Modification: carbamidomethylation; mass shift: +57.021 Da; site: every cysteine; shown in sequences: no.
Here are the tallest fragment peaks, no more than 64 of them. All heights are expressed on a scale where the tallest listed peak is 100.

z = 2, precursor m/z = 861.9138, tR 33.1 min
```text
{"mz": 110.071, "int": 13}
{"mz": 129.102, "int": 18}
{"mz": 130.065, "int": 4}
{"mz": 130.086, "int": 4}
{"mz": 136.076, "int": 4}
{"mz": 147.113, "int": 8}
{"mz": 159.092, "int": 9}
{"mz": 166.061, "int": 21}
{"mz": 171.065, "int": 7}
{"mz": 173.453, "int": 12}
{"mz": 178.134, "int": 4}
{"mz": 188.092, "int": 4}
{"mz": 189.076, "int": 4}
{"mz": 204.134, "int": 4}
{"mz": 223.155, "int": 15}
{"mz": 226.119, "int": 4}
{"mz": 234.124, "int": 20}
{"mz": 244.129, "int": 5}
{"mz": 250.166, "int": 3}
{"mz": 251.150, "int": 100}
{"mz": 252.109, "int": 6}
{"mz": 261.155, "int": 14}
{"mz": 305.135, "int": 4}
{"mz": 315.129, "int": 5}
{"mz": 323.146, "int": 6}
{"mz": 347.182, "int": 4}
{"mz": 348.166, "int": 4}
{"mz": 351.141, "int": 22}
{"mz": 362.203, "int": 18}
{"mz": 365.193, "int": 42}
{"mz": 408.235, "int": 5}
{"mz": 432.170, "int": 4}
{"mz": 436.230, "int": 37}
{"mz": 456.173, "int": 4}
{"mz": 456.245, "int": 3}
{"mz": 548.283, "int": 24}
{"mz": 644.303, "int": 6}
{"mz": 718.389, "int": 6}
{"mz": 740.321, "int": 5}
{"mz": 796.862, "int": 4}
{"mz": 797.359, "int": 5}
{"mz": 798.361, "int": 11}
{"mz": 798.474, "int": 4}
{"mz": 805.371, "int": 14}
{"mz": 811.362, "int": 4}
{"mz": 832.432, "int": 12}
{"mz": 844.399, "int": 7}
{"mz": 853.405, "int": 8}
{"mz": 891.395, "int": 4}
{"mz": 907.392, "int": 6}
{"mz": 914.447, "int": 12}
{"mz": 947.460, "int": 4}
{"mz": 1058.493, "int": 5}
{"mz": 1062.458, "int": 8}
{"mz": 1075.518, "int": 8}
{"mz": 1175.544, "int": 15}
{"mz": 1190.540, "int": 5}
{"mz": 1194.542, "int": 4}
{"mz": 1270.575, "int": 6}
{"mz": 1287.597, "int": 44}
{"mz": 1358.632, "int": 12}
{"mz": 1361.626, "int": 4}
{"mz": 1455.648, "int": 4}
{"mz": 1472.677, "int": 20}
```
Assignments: 147.113 [y1 +K]; 261.155 [y2 +N]; 362.203 [y3 +T]; 548.283 [y4 +W]; 718.389 [y6 +GI]; 832.432 [y7 +N]; 947.460 [y8 +D]; 1075.518 [y9 +Q]; 1190.540 [y10 +D]; 1287.597 [y11 +P]; 644.303 [y11++]; 1358.632 [y12 +A]; 1472.677 [y13 +N]; 805.371 [y14++ +H]; 251.150 [b2 +LH]; 365.193 [b3 +N]; 436.230 [b4 +A]; 891.395 [b8]; 1062.458 [b10 +NG]; 1175.544 [b11 +I]; 1361.626 [b12 +W]; 129.102 [y1-H2O]; 130.086 [y1-NH3]; 244.129 [y2-NH3]; 1058.493 [y9-NH3]; 1270.575 [y11-NH3]; 1455.648 [y13-NH3]; 796.862 [y14-NH3++]; 347.182 [b3-H2O]; 348.166 [b3-NH3]; 223.155 [a2]; 408.235 [a4]; 853.405 [precursor-NH3++]; 252.109 [HN internal]; 323.146 [HNA internal]; 456.173 [PDQD internal]; 110.071 [H immonium]; 159.092 [W immonium]; 797.359 [y14-NH3++ isotope]
First choice: LHNAPDQDNGIWTNK 0.99
Formula: C74H111N23O25; Error: +0.5 ppm; Intensity explained: 74%; Cleavages seen: 14 of 14; Protein: DUF3373 domain-containing protein (SMUL_3260, A0AA86ARK4); Protein positions: 83-97; Organism: Sulfurospirillum multivorans

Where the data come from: The study covers Sulfurospirillum multivorans and Sulfurospirillum cavolei NBRC 109482. The peptides come from proteins digested with trypsin. How were the spectra acquired? On Orbitrap Fusion, using HCD.